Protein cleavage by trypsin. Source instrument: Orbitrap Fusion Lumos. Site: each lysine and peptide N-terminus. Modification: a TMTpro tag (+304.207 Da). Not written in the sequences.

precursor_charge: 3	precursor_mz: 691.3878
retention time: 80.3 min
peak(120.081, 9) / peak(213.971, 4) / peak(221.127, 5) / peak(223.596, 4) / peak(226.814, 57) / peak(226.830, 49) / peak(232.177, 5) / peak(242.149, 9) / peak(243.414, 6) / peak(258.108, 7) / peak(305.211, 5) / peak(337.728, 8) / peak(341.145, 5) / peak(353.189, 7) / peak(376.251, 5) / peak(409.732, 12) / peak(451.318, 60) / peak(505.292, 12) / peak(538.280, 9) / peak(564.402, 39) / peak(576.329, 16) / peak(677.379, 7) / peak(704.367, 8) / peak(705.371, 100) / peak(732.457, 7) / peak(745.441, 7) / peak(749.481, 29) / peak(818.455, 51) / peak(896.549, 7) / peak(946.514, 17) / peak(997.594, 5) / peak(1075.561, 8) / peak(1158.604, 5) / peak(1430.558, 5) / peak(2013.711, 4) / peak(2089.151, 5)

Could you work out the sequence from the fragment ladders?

The neutral mass calculated from the precursor m/z 691.3878 and charge 3+ is 2071.142 Da.

The y series is read from the C-terminus and starts from water plus a proton (19.018):
y1 451.318: +432.300 = K(+304.21)
y2 564.402: +113.084 = L/I
y4 749.481: +185.079 = a gap consistent with A + N, or G + Q
y5 896.549: +147.068 = F
y6 997.594: +101.045 = T
End of the y ladder to MH+: 1074.55 = residues not identified by this step

b series, read from the N-terminus, beginning at a proton (1.007):
b1 376.251: +375.244 = A with the terminal +304.21
b2 505.292: +129.041 = E
b3 576.329: +71.037 = A
b4 705.371: +129.042 = E
b5 818.455: +113.084 = L/I
b6 946.514: +128.059 = Q
b7 1075.561: +129.047 = E

So far the sequence reads AEAELQETF[185.079]LK, with masses in place of the unread parts. Leu and Ile weigh the same, so both are written L.

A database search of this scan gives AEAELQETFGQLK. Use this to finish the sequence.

GQ accounts for the 185.079 gap (calc. 185.080).
Its calculated mass is 2071.145 Da, and the precursor gives 2071.142.

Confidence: 99%
Peak identities: immonium F (120.081), LQ internal (242.149), QE internal (258.108), whole tag (305.211), b1 (376.251), y1 (451.318), b2 (505.292), y2 (564.402), b3 (576.329), a4 (677.379), b4 (705.371), y4-NH3 (732.457), y4 (749.481), b5 (818.455), y5 (896.549), b6 (946.514), y6 (997.594), b7 (1075.561)